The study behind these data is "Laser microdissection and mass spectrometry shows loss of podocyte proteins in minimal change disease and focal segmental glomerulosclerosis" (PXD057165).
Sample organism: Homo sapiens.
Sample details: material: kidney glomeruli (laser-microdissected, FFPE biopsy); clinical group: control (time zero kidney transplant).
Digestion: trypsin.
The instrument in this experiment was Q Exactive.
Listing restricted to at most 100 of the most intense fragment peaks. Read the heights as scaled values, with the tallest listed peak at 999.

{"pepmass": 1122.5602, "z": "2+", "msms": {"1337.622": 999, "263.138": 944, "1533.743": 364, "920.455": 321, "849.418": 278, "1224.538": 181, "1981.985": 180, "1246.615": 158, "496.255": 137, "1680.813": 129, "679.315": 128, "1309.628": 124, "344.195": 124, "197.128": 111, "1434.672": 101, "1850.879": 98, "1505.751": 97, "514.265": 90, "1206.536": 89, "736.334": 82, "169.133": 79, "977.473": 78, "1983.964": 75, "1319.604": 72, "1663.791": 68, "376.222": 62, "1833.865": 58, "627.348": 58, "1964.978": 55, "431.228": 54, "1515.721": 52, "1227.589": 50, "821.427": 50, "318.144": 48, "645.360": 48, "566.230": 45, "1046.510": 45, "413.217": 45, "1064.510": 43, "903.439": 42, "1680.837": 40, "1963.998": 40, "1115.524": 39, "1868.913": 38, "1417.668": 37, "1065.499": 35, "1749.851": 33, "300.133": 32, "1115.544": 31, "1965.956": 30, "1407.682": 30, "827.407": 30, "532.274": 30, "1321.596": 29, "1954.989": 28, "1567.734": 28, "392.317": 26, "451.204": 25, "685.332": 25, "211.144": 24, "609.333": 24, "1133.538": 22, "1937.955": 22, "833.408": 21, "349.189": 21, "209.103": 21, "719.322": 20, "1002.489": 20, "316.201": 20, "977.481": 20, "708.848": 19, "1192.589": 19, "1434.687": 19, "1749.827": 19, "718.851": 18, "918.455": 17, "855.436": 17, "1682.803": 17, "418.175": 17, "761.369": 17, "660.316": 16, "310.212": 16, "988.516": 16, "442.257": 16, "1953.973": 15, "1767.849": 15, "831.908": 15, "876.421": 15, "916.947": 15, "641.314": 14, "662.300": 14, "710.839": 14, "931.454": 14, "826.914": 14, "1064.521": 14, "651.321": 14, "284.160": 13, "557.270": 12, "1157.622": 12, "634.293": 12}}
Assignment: AHNQDLGLAGSC[Carbamidomethyl]LPVFSTLPF - 0.99
Modifications: carbamidomethylation on C12
Calculated monoisotopic mass: 2243.1045 Da
Mass error: +0.6 ppm
Bond coverage: 17 of 20
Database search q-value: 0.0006
Protein match: Collagen alpha-4(IV) chain (COL4A4, P53420)
Observed mass: 2243.106 Da
Peptide ends: one end was not made by the enzyme
Fragment assignments: internal-PV-28 169.133, internal-PV 197.128, b(2) 209.103, internal-LP 211.144, y(2) 263.138, internal-LPV 310.212, internal-PVF 344.195, y(3) 376.222, internal-GSC[Carbamidomethyl]L 418.175, internal-PVFS 431.228, b(4) 451.204, internal-PVFST 532.274, b(5) 566.230, internal-PVFSTL 645.360, a(6) 651.321, b(13)-18^2+ 660.316, b(6) 679.315, b(7) 736.334, a(8) 821.427, b(16)-18^2+ 831.908, b(8) 849.418, b(9)-17 903.439, b(9) 920.455, b(10) 977.481, b(11)-18 1046.510, b(11) 1064.510, b(12)-18 1206.536, b(12) 1224.538, a(13) 1309.628, b(13)-18 1319.604, b(13) 1337.622, b(14) 1434.687, a(15) 1505.751, b(15)-18 1515.721, b(15) 1533.743, b(16)-17 1663.791, b(16) 1680.813, b(17)-18 1749.827, b(17) 1767.849, b(18)-18 1850.879, a(19) 1953.973, a(19) isotope 1954.989, b(19) 1981.985